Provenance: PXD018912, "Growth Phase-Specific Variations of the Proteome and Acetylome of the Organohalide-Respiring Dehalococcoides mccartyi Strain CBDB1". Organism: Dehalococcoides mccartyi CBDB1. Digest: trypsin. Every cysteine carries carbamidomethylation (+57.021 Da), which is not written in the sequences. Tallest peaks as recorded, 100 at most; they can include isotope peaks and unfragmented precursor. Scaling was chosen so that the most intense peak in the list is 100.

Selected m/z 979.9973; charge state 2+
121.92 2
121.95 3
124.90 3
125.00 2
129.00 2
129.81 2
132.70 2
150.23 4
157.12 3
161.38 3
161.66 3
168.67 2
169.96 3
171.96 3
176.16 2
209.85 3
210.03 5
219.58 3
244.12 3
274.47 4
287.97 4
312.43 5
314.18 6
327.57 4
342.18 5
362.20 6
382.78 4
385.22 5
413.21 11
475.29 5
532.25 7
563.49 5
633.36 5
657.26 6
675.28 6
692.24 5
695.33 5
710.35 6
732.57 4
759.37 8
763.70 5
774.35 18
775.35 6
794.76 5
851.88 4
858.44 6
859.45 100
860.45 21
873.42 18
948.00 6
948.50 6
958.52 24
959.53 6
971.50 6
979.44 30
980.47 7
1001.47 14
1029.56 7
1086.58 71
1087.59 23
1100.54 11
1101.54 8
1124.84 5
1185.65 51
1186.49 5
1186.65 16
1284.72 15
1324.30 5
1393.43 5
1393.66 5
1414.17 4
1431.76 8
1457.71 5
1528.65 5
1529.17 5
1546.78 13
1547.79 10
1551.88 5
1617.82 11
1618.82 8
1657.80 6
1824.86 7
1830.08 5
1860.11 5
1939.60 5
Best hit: GGQVADM(+15.99)VVGAVPESALSQK
Conf.: 0.99
Calculated mass: 1957.9779 Da; Explained intensity: 68%; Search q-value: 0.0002; Organism: Dehalococcoides mccartyi
Fragment assignments: 314.18: a4, 342.18: b4, 362.20: y3, 385.22: a5, 413.21: b5, 475.29: y4, 633.36: y6, 657.26: b7-18, 675.28: b7, 710.35: b8-64, 774.35: b8, 775.35: b8 13C, 859.45: y8, 860.45: y8 13C, 873.42: b9, 948.00: precursor-64(2+), 948.50: precursor-64(2+) 13C, 958.52: y9, 959.53: y9 13C, 1001.47: b11, 1029.56: y10, 1086.58: y11, 1087.59: y11 13C, 1100.54: b12, 1101.54: b12 13C, 1185.65: y12, 1186.65: y12 13C, 1284.72: y13, 1431.76: y14, 1546.78: y15, 1547.79: y15 13C, 1617.82: y16, 1618.82: y16 13C